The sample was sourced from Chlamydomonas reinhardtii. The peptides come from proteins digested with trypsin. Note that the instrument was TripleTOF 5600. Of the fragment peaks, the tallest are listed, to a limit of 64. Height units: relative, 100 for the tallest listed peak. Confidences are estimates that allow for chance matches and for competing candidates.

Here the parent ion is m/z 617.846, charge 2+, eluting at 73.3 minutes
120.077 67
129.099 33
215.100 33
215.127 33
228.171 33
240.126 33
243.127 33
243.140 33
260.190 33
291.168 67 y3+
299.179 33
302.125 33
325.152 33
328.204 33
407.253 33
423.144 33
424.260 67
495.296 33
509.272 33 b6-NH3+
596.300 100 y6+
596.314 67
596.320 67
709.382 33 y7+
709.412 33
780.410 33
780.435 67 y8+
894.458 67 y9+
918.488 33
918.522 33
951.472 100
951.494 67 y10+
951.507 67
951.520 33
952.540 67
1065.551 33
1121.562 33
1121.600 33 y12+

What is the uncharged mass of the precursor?
The m/z less the proton mass (1.00728), all multiplied by 2, is 1233.677 Da.

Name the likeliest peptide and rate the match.
IGLGNALTGFGSK [99%]

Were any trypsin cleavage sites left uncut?
Missed cleavages: none.

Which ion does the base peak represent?
That peak, m/z 596.300, is y6+: the last 6 residues (TGFGSK), charge 1+.